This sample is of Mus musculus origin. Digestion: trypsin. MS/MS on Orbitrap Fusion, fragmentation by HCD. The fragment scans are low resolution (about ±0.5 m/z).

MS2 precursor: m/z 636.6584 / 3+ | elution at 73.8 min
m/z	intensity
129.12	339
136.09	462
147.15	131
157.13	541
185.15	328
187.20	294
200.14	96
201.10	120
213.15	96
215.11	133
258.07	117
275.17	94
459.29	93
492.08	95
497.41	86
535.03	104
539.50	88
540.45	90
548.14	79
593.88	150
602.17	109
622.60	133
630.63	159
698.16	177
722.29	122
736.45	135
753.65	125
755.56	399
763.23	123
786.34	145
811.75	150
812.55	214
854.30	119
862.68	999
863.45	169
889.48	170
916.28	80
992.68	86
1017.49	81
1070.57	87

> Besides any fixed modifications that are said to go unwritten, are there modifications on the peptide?
No, nothing to report.

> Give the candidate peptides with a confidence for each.
ALTLDETFKDAEDALQK [secure, 99%]

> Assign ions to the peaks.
[(129.12, "y1-H2O"), (147.15, "y1"), (157.13, "a2"), (185.15, "b2"), (275.17, "y2"), (459.29, "y4"), (630.63, "precursor-H2O^3"), (698.16, "y12^2"), (755.56, "y13^2"), (811.75, "y14^2"), (862.68, "y15^2"), (889.48, "y8"), (1017.49, "y9")]

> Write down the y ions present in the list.
y1, y2, y4, y8, y9, y12, y13, y14 and y15.

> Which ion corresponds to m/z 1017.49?
You are looking at y9 at m/z 1017.49, which corresponds to the last 9 residues (KDAEDALQK), charge 1+.